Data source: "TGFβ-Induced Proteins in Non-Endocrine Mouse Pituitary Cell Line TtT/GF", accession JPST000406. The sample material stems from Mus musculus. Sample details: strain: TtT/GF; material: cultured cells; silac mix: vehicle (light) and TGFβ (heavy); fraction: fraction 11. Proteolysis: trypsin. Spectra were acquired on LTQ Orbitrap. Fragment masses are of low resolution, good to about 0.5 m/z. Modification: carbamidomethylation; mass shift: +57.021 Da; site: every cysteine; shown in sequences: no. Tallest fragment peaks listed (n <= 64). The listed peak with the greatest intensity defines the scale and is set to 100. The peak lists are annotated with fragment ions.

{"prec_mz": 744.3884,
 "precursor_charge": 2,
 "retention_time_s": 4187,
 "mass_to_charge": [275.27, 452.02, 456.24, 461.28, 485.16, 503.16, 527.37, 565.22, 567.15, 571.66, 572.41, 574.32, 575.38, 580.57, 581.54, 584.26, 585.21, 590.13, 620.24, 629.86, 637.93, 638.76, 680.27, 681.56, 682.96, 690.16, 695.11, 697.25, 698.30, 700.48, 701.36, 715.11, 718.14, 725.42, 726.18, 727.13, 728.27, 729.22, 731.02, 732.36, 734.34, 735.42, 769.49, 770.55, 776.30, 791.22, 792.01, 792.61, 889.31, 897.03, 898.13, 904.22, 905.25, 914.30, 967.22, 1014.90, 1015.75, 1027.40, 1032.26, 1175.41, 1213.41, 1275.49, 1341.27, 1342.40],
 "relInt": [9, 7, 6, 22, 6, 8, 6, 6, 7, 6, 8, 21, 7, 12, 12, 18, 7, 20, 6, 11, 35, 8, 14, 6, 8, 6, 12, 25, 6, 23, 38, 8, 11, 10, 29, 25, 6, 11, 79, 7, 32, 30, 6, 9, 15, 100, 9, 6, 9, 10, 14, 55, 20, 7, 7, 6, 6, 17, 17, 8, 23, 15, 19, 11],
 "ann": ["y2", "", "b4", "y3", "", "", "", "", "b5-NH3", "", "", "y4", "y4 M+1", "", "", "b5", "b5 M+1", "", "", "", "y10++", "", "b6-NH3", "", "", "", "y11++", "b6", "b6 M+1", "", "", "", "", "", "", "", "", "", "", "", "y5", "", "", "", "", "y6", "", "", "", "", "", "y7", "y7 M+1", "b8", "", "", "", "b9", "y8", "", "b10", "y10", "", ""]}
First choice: VLDQQLGCLWQK - 99%
PTMs: only the fixed ones
Molecular formula: C66H106N18O19S
Theoretical neutral mass: 1486.7602 Da
Error: +1.4 ppm
Intensity explained: 46%
Species: Mus musculus
Termini: one end was not made by the enzyme
Residues the ladder does not order: D3-Q4, Q11-K12